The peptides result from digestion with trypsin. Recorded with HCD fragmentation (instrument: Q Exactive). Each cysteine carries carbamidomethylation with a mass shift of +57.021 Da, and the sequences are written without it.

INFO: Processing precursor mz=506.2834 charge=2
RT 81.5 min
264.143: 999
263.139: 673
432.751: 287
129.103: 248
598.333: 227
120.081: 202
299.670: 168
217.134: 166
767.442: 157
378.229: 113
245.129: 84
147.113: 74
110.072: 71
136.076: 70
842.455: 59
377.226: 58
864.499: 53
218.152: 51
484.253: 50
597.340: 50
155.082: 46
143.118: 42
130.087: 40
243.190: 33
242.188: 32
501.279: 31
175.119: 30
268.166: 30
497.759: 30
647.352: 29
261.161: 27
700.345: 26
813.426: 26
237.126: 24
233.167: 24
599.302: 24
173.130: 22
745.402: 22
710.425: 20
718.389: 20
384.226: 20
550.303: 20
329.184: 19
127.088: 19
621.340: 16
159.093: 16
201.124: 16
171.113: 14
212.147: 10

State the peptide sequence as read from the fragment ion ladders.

Precursor at m/z 506.2834 and 2+, hence neutral mass 1010.552 Da.

y ladder (C-terminus first), start = water + proton (19.018):
y1 147.113: +128.095 = K
y2 218.152: +71.039 = A
y4 484.253: +266.101 = perhaps E + H (order unknown)
y5 597.340: +113.087 = L/I
y6 710.425: +113.085 = L/I
y7 767.442: +57.017 = G
y8 864.499: +97.057 = P
From the last y ion up to MH+: 147.06 = F

Together the steps give FPGLL{266.101}AK, with each open stretch written as its mass. Leu and Ile weigh the same, so both are written L.

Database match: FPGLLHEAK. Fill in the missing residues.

HE accounts for the 266.101 gap (calc. 266.102).
Calculated mass 1010.555 Da; observed 1010.552 Da.

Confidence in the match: confident, 99%
Assigned peaks:
110.072: immonium H
120.081: immonium F
129.103: y1-18
130.087: y1-17
147.113: y1
201.124: y2-17
217.134: a2
218.152: y2
245.129: b2
268.166: int(PGL)
329.184: y3-18
384.226: y7^2
432.751: y8^2
484.253: y4
597.340: y5
647.352: int(PGLLHE)
710.425: y6
767.442: y7
864.499: y8